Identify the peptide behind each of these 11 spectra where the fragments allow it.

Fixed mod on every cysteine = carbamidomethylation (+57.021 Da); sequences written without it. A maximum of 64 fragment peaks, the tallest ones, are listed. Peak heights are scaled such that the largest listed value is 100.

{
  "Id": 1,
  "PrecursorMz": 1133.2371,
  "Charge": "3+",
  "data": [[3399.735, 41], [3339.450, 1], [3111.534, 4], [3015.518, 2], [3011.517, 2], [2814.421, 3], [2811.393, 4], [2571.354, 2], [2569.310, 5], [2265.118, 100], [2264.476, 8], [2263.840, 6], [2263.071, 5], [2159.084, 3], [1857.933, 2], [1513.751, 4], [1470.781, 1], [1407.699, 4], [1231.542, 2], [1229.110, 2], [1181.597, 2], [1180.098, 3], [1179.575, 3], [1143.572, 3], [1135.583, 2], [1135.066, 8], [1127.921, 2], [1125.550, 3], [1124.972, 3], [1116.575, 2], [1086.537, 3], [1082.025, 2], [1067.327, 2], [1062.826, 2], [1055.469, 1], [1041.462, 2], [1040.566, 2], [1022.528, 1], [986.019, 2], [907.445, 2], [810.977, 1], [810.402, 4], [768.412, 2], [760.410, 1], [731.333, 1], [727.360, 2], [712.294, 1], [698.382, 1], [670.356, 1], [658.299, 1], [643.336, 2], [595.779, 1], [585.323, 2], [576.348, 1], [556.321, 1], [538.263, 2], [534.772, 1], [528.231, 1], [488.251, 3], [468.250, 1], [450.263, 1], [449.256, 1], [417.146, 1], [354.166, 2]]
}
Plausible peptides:
1) VDAVTVDGALVAEADLPHHSLKPIMAEYYGSK selected as M+1, 60%
Measured neutral mass: 3396.689 Da (M+1 peak)
Assignments:
mz,ion
1135.066,y20-NH3++
2569.310,y23
3111.534,y29
810.402,b9-H2O
1143.572,y20++
1040.566,b11
1857.933,y16
585.323,b6
986.019,y17++
468.250,b5-H2O

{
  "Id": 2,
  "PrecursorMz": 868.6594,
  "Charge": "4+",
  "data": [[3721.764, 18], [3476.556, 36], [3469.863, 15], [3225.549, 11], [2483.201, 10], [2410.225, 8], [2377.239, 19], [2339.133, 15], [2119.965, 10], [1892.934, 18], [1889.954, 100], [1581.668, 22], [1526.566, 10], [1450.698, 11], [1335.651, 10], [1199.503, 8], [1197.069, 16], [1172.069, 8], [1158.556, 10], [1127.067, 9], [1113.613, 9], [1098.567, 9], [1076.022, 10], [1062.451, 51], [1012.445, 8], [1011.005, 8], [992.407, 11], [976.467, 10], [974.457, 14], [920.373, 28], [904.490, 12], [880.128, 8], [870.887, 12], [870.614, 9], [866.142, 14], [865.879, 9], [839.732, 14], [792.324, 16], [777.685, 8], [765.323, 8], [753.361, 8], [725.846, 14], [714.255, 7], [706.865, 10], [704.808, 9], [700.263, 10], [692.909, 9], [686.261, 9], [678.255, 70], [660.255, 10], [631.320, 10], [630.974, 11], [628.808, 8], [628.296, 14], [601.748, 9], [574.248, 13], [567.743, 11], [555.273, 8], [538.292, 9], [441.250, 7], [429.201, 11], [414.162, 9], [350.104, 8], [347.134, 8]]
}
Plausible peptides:
1) M[Oxidation]DAQSFLE[Dehydrated]AAASTNFPTNKPPPPSPVVQDECK, 20%
2) M[Oxidation]D[Dehydrated]AQSFLEAAASTNFPTNKPPPPSPVVQDECK, 10%
3) M[Oxidation]DAQS[Dehydrated]FLEAAASTNFPTNKPPPPSPVVQDECK, 5%
Measured neutral mass: 3470.608 Da
Assignments, taking the likeliest candidate:
mz,ion
1889.954,y17
678.255,b6-H2O
1062.451,b10
920.373,b8
792.324,b7-NH3
1197.069,b23-H2O++
2339.133,y21
628.296,y11++
974.457,y8
1076.022,y19++
2119.965,b20
1335.651,y12-NH3
1158.556,y10

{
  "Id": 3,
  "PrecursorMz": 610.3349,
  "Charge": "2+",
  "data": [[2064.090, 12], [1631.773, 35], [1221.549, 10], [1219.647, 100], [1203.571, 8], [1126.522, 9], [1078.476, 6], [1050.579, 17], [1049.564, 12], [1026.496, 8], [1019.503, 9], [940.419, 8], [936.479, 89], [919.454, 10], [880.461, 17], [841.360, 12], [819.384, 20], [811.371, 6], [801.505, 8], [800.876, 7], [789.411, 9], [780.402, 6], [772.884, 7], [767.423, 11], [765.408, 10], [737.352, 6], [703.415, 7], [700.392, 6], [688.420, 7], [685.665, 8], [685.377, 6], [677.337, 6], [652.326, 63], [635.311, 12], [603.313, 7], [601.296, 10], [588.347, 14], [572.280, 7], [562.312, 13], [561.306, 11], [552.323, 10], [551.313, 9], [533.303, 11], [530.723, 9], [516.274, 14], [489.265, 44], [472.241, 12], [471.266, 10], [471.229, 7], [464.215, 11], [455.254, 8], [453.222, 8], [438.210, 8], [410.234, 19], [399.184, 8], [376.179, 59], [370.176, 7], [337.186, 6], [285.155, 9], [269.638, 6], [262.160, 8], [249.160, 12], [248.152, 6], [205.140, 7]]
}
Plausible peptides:
1) GLIGNLYLNN[Deamidated]K, 80%
2) GLIGNLYLN[Deamidated]NK, 15%
Measured neutral mass: 1218.655 Da
Assignments, taking the likeliest candidate:
mz,ion
936.479,y8
652.326,y5
376.179,y3
489.265,y4
472.241,y4-NH3
1049.564,y9
635.311,y5-NH3
765.408,y6
919.454,y8-NH3
285.155,int(IGN)
551.313,b6-NH3
455.254,b5

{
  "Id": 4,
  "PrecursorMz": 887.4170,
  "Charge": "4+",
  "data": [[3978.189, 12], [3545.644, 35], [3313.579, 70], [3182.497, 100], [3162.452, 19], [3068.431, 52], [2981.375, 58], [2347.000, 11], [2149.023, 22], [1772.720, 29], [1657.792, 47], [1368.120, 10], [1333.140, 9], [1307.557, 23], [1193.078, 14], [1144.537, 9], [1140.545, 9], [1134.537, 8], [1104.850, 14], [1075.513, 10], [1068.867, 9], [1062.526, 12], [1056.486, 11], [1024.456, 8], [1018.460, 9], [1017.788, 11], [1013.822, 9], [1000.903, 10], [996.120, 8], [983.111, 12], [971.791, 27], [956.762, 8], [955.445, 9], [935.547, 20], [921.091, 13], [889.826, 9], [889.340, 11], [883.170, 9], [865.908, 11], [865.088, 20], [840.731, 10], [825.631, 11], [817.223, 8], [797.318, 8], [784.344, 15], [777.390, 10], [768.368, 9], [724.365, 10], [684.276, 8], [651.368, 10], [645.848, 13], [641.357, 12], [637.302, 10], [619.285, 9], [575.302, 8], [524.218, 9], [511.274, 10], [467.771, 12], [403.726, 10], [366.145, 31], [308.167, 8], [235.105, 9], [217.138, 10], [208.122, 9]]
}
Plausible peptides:
1) SFMISADMAHAVHPNYSDKHEEN[Deamidated]HRPLFHK, 50%
2) SFMISADMAHAVHPN[Deamidated]YSDKHEENHRPLFHK, 30%
Measured neutral mass: 3545.639 Da
Assignments, taking the likeliest candidate:
mz,ion
2981.375,y25
3068.431,y26
366.145,b3
2149.023,y17
865.088,y21+++
1104.850,y28+++
1193.078,y19++
467.771,y7++
637.302,b6
235.105,b2
883.170,precursor-NH3++++
619.285,b6-H2O
1134.537,y18-H2O++

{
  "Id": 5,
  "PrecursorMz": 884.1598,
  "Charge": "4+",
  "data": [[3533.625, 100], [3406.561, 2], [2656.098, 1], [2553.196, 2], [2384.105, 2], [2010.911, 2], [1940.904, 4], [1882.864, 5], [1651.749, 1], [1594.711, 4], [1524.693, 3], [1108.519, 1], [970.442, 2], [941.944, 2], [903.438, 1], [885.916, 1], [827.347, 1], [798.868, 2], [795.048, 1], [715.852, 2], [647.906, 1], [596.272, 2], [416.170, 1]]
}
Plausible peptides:
1) GAP[Oxidation]GDRGEAGPP[Oxidation]GPAGFAGPP[Oxidation]GADGQP[Oxidation]GAKGEP[Oxidation]GDTGVK, 30%
Measured neutral mass: 3532.610 Da
Assignments:
mz,ion
3533.625,precursor
1882.864,y20
1594.711,b18
970.442,y21++
941.944,y20++
2553.196,y28
2010.911,y22
1651.749,b19
795.048,y26+++

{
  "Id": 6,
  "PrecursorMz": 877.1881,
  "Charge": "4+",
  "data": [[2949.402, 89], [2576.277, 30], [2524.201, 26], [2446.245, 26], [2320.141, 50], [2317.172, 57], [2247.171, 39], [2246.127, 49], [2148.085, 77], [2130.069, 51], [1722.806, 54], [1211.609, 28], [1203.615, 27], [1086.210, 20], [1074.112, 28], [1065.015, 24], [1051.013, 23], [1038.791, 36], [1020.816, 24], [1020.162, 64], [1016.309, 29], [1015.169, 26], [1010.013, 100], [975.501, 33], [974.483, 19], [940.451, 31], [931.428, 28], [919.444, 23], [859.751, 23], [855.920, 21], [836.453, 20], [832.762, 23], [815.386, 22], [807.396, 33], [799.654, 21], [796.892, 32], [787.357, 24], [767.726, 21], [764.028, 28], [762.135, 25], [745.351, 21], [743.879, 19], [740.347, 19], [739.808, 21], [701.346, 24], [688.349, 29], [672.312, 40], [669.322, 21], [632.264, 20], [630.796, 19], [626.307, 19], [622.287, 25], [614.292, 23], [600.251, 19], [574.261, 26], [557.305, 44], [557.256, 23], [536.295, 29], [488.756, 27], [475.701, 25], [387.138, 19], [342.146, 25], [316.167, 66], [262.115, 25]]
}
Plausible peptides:
1) MALIQMGSVEEAVQALIELHN[Deamidated]HDLGENHHLR, 80%
Measured neutral mass: 3504.723 Da
Assignments:
mz,ion
1010.013,y17++
2949.402,y26
316.167,b3
2317.172,y20
2130.069,y18-NH3
2246.127,y19
557.305,b5
975.501,y8
796.892,y13++
688.349,b6
2446.245,y21
1065.015,y18-H2O++
614.292,y10++
815.386,b8-NH3
974.483,y16++
740.347,y12++

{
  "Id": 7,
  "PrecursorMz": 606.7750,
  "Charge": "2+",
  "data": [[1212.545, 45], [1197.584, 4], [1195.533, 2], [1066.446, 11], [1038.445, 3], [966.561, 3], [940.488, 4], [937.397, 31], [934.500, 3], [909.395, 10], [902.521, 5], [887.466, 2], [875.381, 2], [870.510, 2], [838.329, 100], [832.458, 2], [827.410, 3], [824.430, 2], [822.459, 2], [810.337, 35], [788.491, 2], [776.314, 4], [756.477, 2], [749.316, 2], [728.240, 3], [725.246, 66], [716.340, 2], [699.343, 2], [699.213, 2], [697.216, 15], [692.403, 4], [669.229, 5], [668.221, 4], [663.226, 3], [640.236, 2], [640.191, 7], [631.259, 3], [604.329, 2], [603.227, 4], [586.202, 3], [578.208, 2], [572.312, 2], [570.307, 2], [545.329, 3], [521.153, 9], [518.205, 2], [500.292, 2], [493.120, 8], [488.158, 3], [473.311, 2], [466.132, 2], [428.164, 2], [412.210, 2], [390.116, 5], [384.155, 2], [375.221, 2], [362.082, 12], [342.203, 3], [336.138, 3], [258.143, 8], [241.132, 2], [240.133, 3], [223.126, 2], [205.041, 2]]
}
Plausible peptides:
1) M[Oxidation]ME[Dehydrated]MFGLVEK, 65%
2) MM[Oxidation]E[Dehydrated]MFGLVEK, 10%
Measured neutral mass: 1211.535 Da
Assignments, taking the likeliest candidate:
mz,ion
838.329,b7
725.246,b6
1212.545,precursor
810.337,a7
937.397,b8
1066.446,b9
521.153,b4
258.143,y2-H2O
390.116,b3
692.403,y6
668.221,b5
1038.445,a9
342.203,int(LVE)
336.138,int(MFG)
545.329,y5
375.221,y3

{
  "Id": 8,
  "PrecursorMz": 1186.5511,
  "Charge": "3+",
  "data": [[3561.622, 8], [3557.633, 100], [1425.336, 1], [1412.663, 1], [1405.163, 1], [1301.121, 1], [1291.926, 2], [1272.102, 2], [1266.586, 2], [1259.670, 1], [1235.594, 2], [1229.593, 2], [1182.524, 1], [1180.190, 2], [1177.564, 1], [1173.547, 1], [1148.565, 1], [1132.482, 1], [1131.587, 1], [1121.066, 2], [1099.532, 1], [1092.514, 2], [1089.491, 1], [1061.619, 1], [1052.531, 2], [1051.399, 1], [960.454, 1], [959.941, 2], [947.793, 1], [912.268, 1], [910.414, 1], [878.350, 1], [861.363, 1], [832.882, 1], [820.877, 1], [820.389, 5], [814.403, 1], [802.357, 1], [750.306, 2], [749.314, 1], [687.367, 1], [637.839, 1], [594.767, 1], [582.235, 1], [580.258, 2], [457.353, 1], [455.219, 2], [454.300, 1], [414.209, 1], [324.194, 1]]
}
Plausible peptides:
1) LGLGIDEDEVTAEEPSAAVPDEIPPLEGDEDASR + a sodium ion in place of a proton (+21.982 Da) (site open), 40%
Measured neutral mass: 3556.631 Da
Assignments:
mz,ion
820.389,y15++
1235.594,b12
749.314,y7
878.350,y8
454.300,b5

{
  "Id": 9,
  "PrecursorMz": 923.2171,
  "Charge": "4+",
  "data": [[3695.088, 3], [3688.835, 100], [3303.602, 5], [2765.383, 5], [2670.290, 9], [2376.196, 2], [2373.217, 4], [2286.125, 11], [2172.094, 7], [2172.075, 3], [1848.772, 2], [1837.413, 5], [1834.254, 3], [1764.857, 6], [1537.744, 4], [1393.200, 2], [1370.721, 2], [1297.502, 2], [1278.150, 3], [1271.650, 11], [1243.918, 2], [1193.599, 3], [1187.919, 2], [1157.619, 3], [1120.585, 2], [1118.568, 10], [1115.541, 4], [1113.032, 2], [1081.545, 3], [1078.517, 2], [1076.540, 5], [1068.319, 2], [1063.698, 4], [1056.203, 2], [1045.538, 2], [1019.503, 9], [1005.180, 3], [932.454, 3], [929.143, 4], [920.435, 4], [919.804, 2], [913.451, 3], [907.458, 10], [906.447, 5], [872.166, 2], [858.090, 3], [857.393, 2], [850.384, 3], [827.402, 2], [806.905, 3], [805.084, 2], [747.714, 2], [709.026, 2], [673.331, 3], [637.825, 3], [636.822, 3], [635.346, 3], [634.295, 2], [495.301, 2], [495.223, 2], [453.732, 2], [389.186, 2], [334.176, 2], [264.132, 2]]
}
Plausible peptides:
1) INSAHYYAVVWVN[Deamidated]GIHVVEHEGGHLPFEADISK selected as M+1, 80%
2) INSAHYYAVVWVNGIHVVEHEGGHLPFEADISK selected as M+2, 10%
Measured neutral mass: 3688.839 Da (M+1 peak)
Assignments, taking the likeliest candidate:
mz,ion
3688.835,precursor
2286.125,y21
1118.568,b10
907.458,y8 13C
2670.290,b24
1019.503,b9
1764.857,y16
906.447,y8
3303.602,y29
2765.383,b25-H2O
1076.540,b29+++
920.435,b8
932.454,y17++
913.451,b16++
495.223,int(VEHE)
334.176,int(YAV)
1056.203,y28+++
453.732,y8++

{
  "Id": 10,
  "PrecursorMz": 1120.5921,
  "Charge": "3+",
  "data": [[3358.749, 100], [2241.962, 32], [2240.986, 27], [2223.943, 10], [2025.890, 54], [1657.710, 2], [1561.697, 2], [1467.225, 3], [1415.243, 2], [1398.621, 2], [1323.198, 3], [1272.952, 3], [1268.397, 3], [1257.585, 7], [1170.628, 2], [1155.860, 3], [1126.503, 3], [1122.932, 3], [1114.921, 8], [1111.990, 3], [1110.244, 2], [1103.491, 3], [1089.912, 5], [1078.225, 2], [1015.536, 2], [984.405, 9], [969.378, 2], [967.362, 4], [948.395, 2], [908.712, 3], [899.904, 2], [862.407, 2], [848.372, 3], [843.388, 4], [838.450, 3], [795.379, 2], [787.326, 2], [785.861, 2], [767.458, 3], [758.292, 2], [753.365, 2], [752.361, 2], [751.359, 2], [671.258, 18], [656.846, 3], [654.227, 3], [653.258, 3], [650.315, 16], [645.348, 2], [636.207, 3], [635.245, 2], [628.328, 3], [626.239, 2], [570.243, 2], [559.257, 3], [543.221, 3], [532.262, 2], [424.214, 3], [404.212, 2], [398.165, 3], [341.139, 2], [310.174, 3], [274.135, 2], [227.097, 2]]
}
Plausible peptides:
1) IALKHGFSETDIHILKHDLTCVNALQSGQI selected as M+1, 60%
Measured neutral mass: 3358.754 Da (M+1 peak)
Assignments:
mz,ion
3358.749,precursor
1467.225,y26++
628.328,y6-NH3
656.846,b12++
838.450,b15++
767.458,b7
404.212,y4
532.262,y5
645.348,y6
1015.536,y18-NH3++

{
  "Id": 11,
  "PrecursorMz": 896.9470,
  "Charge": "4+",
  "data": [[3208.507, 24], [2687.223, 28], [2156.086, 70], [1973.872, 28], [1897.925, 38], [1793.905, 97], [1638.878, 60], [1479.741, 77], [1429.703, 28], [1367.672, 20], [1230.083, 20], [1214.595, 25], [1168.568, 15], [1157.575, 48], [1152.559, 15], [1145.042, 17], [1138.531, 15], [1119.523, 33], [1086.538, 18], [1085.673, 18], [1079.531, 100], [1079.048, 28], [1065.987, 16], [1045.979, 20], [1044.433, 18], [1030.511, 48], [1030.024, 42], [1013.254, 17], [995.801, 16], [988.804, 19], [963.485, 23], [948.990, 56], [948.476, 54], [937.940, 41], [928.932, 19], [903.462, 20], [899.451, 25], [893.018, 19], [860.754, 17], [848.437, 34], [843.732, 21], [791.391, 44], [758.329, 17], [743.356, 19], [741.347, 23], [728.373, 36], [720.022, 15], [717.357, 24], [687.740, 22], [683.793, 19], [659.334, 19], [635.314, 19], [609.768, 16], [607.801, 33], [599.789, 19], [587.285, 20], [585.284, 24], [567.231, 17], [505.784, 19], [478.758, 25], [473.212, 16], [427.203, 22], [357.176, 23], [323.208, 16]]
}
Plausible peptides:
1) IVQTYHVNMAGTNPYTTITPQEIN[Deamidated]GKWDHVR, 55%
2) IVQTYHVNMAGTNPYTTITPQ[Deamidated]EINGKWDHVR, 5%
Measured neutral mass: 3583.759 Da
Assignments, taking the likeliest candidate:
mz,ion
1479.741,y12
2156.086,y18
948.476,y16++
1157.575,b10
1030.024,y17++
937.940,b17-NH3++
607.801,b11++
1429.703,b13
1214.595,b11
1086.538,b9
323.208,b3-H2O

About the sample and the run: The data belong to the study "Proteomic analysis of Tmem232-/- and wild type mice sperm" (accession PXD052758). The specimen is from Mus musculus. Proteolysis was carried out with trypsin. These spectra were measured on timsTOF Pro. Fragment peaks have been charge-reduced to 1+ wherever their charge could be determined.